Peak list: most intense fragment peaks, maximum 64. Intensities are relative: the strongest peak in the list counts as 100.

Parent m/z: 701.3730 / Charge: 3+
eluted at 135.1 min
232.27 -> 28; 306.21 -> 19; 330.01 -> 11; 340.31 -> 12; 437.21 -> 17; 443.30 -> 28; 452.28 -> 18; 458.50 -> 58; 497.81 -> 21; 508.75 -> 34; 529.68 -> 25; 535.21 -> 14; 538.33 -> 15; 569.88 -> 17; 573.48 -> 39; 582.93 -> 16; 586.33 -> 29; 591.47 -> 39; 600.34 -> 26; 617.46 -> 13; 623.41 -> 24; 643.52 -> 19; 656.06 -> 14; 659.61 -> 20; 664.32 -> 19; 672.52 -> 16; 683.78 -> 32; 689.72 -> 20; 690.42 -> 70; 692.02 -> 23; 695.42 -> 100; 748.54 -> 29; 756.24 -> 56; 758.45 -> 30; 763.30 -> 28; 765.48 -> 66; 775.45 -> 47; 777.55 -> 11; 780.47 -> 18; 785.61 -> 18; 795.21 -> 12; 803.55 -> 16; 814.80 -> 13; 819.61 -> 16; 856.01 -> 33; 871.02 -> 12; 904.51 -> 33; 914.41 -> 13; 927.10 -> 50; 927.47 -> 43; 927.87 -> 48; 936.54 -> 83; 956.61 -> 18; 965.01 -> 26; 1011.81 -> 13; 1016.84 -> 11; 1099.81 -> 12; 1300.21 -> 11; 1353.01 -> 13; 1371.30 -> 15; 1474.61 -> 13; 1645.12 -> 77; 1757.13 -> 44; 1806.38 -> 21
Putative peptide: ITHIYEGTNGIQAMDLLGR
ID confidence: 99%
Formula: C91H148N26O29S
Calculated monoisotopic mass: 2101.0626 Da
Source protein: Acyl-CoA dehydrogenase (acdA4, A0A975BB68)
Position in protein: 437-455
Measured neutral mass: 2101.097 Da
Assigned peaks:
* 232.27 = y2
* 458.50 = y4
* 573.48 = y5
* 775.45 = y7
* 452.28 = y8 2+
* 1016.84 = y9
* 508.75 = y9 2+
* 1474.61 = y14
* 819.61 = y15 2+
* 765.48 = b14 2+
* 1645.12 = b15
* 591.47 = b11-H2O 2+
* 927.10 = b17-H2O 2+
* 695.42 = precursor-H2O 3+

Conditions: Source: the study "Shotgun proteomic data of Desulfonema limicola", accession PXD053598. Sample species: Desulfonema limicola str. Jadebusen. Proteogenomic study of substrate-dependent catabolic and regulatory networks in the sulfate-reducing family Desulfobacteraceae. This dataset covers shotgun proteomes (soluble fraction) of Desulfonema limicola grown anaerobically with different organic substrates, here butyrate and a fatty acid mix, in biological replicates. Sample details: strain: Jadebusen; material: cells; extract: whole-cell urea/thiourea lysate, tryptic in-solution digest (shotgun). Enzyme: trypsin. Which instrument? Bruker Daltonics amaZon series. Fragment masses are of low resolution, good to about 0.5 m/z.